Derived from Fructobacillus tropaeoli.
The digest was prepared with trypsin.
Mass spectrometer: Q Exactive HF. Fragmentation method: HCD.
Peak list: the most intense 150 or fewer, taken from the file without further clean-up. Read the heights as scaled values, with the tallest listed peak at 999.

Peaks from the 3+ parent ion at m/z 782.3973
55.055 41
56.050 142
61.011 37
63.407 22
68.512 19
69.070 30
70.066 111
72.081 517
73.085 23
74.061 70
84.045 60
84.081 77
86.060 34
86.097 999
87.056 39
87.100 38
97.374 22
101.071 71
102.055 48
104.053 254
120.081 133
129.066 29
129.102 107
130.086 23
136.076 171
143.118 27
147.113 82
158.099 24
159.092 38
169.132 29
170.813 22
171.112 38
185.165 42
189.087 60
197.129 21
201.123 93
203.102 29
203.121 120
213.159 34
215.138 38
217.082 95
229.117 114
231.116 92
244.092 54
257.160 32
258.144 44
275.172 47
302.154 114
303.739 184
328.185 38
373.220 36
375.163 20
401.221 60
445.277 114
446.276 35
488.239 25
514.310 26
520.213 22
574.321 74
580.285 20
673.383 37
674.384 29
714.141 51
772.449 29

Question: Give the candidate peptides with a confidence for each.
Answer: MVAVLDDNQDMIVEVVEGLQK, probability 99%

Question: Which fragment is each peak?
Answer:
72.08 imm. V
73.09 imm. V 13C
74.06 y1^2+
84.05 imm. E-H2O
84.08 imm. K-NH3
86.10 imm. L/I
87.06 imm. N
87.10 imm. L/I 13C
101.07 imm. Q
102.06 imm. E
104.05 imm. M
129.10 y1-H2O
130.09 y1-NH3
143.12 int(VA-CO)
147.11 y1
171.11 int(VA)
185.17 int(VL-CO)
201.12 int(LD-CO)
203.12 a2
213.16 int(VL)
229.12 int(LD)
231.12 b2
244.09 int(QD)
257.16 y2-H2O
258.14 y2-NH3
275.17 y2
302.15 b3
328.19 int(VLD)
401.22 b4
445.28 y4
446.28 y4 13C
514.31 b5
574.32 y5
673.38 y6
674.38 y6 13C
772.45 y7

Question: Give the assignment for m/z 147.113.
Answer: The m/z 147.113 peak is y1, meaning the last residue (K), charge 1+.

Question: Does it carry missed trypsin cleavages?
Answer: No missed cleavages.